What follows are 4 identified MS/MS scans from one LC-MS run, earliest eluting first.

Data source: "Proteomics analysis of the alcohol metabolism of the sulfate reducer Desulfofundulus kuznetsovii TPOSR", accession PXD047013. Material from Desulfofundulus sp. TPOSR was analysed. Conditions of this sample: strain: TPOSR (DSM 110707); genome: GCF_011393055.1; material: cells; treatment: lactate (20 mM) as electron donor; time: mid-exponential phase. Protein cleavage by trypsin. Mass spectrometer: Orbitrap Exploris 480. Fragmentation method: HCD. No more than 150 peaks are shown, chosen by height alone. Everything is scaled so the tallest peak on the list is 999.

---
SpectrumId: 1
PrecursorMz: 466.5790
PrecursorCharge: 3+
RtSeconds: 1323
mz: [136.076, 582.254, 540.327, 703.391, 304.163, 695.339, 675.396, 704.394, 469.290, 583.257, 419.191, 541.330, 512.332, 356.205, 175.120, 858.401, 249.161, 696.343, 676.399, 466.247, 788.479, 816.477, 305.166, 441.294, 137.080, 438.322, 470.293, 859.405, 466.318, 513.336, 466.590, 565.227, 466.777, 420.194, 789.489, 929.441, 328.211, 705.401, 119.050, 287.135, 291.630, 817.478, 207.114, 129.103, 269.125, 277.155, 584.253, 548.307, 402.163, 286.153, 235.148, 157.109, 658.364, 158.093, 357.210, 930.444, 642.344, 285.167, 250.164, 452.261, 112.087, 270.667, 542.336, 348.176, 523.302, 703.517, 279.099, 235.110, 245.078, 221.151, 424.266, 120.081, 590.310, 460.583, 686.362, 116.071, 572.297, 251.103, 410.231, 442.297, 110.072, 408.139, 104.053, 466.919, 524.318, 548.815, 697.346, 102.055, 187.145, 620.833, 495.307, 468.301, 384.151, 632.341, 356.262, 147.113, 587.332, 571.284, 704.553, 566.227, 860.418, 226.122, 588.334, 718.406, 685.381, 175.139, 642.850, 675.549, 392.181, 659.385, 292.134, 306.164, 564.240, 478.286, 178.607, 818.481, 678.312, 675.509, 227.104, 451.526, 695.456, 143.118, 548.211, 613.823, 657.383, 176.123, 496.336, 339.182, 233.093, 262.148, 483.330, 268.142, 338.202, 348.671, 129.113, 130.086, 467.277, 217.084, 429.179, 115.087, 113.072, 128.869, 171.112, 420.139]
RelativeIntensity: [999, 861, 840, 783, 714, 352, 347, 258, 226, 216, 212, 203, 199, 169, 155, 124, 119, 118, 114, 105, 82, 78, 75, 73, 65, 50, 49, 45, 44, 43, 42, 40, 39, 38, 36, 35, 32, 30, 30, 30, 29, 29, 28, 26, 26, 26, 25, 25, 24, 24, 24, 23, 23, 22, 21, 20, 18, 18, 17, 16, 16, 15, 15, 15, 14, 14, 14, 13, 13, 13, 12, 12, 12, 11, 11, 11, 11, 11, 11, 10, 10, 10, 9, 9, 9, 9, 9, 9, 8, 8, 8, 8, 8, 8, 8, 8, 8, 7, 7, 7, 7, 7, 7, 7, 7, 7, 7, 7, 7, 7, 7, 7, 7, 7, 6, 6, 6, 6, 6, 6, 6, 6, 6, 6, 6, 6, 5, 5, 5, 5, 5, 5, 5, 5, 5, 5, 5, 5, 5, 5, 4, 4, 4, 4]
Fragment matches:
175.120 → y1
304.163 → y2
419.191 → y3
582.254 → y4
291.630 → y4^2+
695.339 → y5
348.176 → y5^2+
858.401 → y6
929.441 → y7
285.167 → b2
356.205 → b3
178.607 → b3^2+
469.290 → b4
235.148 → b4^2+
540.327 → b5
270.667 → b5^2+
703.391 → b6
816.477 → b7
157.109 → y1-H2O
158.093 → y1-NH3
286.153 → y2-H2O
287.135 → y2-NH3
402.163 → y3-NH3
564.240 → y4-H2O
565.227 → y4-NH3
678.312 → y5-NH3
268.142 → b2-NH3
339.182 → b3-NH3
452.261 → b4-NH3
523.302 → b5-NH3
685.381 → b6-H2O
686.362 → b6-NH3
129.113 → a1
328.211 → a3
441.294 → a4
512.332 → a5
675.396 → a6
788.479 → a7
207.114 → internal AY-CO
217.084 → internal DE-CO
235.110 → internal AY
245.078 → internal DE
249.161 → internal YI-CO
251.103 → internal YD-CO
277.155 → internal YI
279.099 → internal YD
392.181 → internal IYD
408.139 → internal YDE
102.055 → imm(E)
112.087 → imm(R-NH3)
136.076 → imm(Y)
137.080 → imm(Y) isotope
176.123 → y1 isotope
250.164 → internal YI-CO isotope
292.134 → y4^2+ isotope
305.166 → y2 isotope
357.210 → b3 isotope
420.194 → y3 isotope
442.297 → a4 isotope
470.293 → b4 isotope
513.336 → a5 isotope
541.330 → b5 isotope
542.336 → b5 2nd isotope
566.227 → y4-NH3 isotope
583.257 → y4 isotope
676.399 → a6 isotope
696.343 → y5 isotope
697.346 → y5 2nd isotope
704.394 → b6 isotope
705.401 → b6 2nd isotope
789.489 → a7 isotope
817.478 → b7 isotope
818.481 → b7 2nd isotope
859.405 → y6 isotope
930.444 → y7 isotope
Putative peptide: RQALAYIYDER (confident)
Calculated mass: 1396.7099 Da
Mass error: +3.8 ppm
From protein: Large ribosomal subunit protein bL17 (rplQ, A0A1M6GAK4)
Protein positions: 60-70
Observed mass: 1396.715 Da
Stretches of unproven order: R1-Q2

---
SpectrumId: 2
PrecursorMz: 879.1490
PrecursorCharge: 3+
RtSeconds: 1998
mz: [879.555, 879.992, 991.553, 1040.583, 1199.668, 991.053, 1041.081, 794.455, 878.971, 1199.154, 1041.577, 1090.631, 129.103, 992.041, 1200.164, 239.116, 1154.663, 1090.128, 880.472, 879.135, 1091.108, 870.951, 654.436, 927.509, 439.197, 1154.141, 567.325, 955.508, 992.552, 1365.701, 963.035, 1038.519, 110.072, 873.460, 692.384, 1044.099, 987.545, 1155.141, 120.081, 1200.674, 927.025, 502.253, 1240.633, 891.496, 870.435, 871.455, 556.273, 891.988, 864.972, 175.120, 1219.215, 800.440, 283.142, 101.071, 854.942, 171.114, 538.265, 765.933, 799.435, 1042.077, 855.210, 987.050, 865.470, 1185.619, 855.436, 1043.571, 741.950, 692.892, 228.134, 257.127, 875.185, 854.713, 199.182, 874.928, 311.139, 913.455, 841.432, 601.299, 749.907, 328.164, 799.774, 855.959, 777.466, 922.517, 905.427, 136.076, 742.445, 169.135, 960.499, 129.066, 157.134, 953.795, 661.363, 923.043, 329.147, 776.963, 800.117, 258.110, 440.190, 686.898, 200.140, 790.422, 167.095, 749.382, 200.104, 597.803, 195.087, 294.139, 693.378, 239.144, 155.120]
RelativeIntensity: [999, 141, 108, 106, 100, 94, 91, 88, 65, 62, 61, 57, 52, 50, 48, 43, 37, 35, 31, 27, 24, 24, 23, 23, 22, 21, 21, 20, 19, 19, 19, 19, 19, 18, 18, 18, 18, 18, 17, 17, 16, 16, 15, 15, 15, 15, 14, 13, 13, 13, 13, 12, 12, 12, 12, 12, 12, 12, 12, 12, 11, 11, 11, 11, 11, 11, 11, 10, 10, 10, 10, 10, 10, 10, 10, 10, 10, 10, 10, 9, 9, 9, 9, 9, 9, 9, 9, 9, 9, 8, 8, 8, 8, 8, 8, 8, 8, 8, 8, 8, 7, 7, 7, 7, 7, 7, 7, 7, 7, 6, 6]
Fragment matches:
175.120 → y1
654.436 → y6
692.384 → y13^2+
749.907 → y14^2+
799.435 → y15^2+
891.496 → y17^2+
927.025 → y18^2+
991.053 → y20^2+
1040.583 → y21^2+
1090.128 → y22^2+
1154.141 → y23^2+
258.110 → b3
329.147 → b4
556.273 → b6
790.422 → y15-H2O^2+
311.139 → b4-H2O
439.197 → b5-H2O
538.265 → b6-H2O
873.460 → p-NH3^3+
200.104 → internal AGA
228.134 → internal VGA
257.127 → internal GAQ
328.164 → internal AGAQ
101.071 → imm(Q)
692.892 → y13^2+ isotope
991.553 → y20^2+ isotope
1041.081 → y21^2+ isotope
1041.577 → y21^2+ 2nd isotope
1042.077 → y21^2+ 3rd isotope
1090.631 → y22^2+ isotope
Putative peptide: EAGAQVVGAAALVDRSNGTVDLGVPLR (fairly confident)
Calculated mass: 2634.4089 Da
Mass error: +6.2 ppm
From protein: Orotate phosphoribosyltransferase (pyrE, A0A1M6BSU9)
Protein positions: 136-162
Observed mass: 2634.425 Da
Stretches of unproven order: E1-G3, G8-A9, A11-L12, R15-D21, L22-L26

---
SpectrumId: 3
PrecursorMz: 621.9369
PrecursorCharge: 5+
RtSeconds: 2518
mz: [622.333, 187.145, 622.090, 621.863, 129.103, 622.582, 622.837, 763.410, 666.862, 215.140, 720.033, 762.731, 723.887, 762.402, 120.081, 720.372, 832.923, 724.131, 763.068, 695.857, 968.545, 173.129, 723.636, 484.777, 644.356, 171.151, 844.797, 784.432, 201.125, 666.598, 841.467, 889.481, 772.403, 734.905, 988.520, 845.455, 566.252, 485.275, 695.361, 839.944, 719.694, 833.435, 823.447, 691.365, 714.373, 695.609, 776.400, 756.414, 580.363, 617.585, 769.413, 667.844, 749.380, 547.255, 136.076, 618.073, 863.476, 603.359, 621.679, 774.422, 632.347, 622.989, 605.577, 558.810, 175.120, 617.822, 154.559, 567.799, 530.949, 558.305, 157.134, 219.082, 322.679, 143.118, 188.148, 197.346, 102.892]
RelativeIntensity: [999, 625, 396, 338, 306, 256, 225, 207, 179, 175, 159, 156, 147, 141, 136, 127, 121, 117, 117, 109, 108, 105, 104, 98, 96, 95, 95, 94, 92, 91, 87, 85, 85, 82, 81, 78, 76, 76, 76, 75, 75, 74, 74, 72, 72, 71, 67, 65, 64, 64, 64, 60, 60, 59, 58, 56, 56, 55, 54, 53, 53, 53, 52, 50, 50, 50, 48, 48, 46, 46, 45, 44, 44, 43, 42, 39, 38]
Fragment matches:
175.120 → y1
644.356 → y5
322.679 → y5^2+
772.403 → y7
968.545 → y9
484.777 → y9^2+
558.305 → y10^2+
839.944 → y15^2+
844.797 → y24^3+
215.140 → b2
580.363 → y5-CH4SO
187.145 → a2
120.081 → imm(F)
188.148 → a2 isotope
485.275 → y9^2+ isotope
558.810 → y10^2+ isotope
Putative peptide: TILDMGGAEKLLGKGDMLFFPVGAPKPM[Oxidation]R (fairly confident)
Calculated mass: 3104.6225 Da
Mass error: +8.2 ppm
From protein: DNA segregation ATPase FtsK/SpoIIIE, S-DNA-T family (SAMN02745219_00374, A0A1M6BB59)
Protein positions: 609-637
Observed mass: 3104.648 Da
Stretches of unproven order: T1-I2, L3-M5, G6-K14, G15-F19, P21-V22, G23-A24, P25-M28

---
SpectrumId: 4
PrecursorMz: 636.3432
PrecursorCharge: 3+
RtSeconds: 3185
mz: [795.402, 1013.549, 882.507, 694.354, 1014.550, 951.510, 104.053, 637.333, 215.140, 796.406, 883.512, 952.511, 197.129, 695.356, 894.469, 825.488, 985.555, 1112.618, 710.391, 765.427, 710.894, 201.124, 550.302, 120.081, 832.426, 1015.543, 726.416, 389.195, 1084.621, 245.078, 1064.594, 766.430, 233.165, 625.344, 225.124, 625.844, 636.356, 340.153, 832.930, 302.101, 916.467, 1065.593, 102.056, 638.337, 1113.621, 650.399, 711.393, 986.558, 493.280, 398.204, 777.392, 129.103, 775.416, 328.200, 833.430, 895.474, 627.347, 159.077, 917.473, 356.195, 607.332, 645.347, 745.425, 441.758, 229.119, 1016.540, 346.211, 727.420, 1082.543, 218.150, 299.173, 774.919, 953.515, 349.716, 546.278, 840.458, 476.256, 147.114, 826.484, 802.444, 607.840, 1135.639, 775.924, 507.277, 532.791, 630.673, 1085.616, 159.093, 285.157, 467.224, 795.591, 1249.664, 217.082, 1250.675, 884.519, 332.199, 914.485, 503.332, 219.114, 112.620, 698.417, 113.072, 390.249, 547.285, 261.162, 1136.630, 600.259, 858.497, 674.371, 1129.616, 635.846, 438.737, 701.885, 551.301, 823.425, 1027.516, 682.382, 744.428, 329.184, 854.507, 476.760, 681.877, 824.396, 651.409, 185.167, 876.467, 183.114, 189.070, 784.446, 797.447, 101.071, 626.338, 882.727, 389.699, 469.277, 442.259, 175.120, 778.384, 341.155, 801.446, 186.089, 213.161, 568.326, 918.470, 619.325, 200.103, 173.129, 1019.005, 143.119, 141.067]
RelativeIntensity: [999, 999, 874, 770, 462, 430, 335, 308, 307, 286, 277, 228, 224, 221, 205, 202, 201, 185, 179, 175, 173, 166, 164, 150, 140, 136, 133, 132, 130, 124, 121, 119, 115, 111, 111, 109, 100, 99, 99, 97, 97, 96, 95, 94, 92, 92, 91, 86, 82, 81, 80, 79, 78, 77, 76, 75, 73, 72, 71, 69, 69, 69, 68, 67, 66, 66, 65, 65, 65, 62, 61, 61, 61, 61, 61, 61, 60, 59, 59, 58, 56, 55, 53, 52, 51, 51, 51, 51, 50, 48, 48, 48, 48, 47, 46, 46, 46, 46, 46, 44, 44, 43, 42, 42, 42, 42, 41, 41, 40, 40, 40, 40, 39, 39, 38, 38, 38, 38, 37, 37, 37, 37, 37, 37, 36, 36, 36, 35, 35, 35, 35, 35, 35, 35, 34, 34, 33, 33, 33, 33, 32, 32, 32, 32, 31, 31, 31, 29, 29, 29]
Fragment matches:
147.114 → y1
218.150 → y2
346.211 → y3
493.280 → y4
550.302 → y5
694.354 → y7
795.402 → y8
398.204 → y8^2+
894.469 → y9
1082.543 → y11
229.119 → b2
627.347 → b5
726.416 → b6
825.488 → b7
882.507 → b8
441.758 → b8^2+
1013.549 → b9
507.277 → b9^2+
1112.618 → b10
607.332 → b11^2+
129.103 → y1-H2O
328.200 → y3-H2O
329.184 → y3-NH3
476.256 → y4-NH3
619.325 → y6-H2O
777.392 → y8-H2O
778.384 → y8-NH3
389.195 → y8-H2O^2+
876.467 → y9-H2O
438.737 → y9-H2O^2+
201.124 → a2
698.417 → a6
854.507 → a8
985.555 → a9
1084.621 → a10
630.673 → p-NH3^3+
141.067 → internal TG-H2O
159.077 → internal TG
189.070 → internal GM
200.103 → internal QA
101.071 → imm(Q)
102.056 → imm(E)
104.053 → imm(M)
120.081 → imm(F)
389.699 → y8-H2O^2+ isotope
442.259 → b8^2+ isotope
551.301 → y5 isotope
607.840 → b11^2+ isotope
695.356 → y7 isotope
727.420 → b6 isotope
796.406 → y8 isotope
826.484 → b7 isotope
883.512 → b8 isotope
884.519 → b8 2nd isotope
895.474 → y9 isotope
986.558 → a9 isotope
1014.550 → b9 isotope
1085.616 → a10 isotope
1113.621 → b10 isotope
Putative peptide: DLIREVVGMVTGSGFQAK (confident)
Calculated mass: 1905.9982 Da
Mass error: +5.0 ppm
From protein: DUF458 domain-containing protein (SAMN02745219_03241, A0A1M6LTY2)
Protein positions: 122-139
Observed mass: 1906.008 Da
Stretches of unproven order: D1-L2, I3-E5, G12-S13